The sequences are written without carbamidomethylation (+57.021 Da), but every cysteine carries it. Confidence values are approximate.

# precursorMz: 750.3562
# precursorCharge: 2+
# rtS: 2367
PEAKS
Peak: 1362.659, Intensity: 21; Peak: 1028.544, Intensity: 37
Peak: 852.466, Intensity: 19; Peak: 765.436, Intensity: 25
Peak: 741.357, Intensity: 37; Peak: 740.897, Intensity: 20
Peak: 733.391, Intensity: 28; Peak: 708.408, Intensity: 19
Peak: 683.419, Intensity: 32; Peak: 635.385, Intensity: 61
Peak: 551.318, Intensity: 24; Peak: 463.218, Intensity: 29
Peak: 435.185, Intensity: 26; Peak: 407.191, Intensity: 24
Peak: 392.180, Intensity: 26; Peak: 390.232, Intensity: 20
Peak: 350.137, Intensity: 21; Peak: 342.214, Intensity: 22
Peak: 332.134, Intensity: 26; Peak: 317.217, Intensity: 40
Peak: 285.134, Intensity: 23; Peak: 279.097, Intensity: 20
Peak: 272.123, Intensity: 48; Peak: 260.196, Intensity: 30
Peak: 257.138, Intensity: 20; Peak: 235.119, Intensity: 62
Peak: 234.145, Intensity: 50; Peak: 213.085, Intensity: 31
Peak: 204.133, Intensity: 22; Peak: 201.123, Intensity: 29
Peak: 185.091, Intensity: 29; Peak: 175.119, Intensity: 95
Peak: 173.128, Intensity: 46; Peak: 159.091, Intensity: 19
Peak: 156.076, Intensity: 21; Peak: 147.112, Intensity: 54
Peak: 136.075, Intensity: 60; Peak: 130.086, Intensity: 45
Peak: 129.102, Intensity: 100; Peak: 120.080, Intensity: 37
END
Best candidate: HPDMSEVSNLGVSK - 0.90
Mods: none
Monoisotopic mass: 1498.7086 Da
Mass error: -7.2 ppm
Bond coverage: 5 of 13
Protein: Zinc finger CCCH domain-containing protein 10 (Zc3h10, Q8R205)
Species: Mus musculus
Residues whose order the peaks leave open: D3-L10, G11-V12
Explained peaks:
129.102	y1-H2O
235.119	b2
147.112	y1
234.145	y2
130.086	y1-NH3
741.357	parent-H2O^2
332.134	b3-H2O
1362.659	y13
390.232	y4

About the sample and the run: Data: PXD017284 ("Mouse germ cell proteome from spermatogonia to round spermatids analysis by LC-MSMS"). Sample source (organism): Mus musculus. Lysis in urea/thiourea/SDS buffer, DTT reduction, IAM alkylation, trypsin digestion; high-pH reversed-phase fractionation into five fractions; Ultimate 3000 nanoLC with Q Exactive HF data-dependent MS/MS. Digestion: trypsin. Mass spectrometer Q Exactive HF, fragmentation HCD.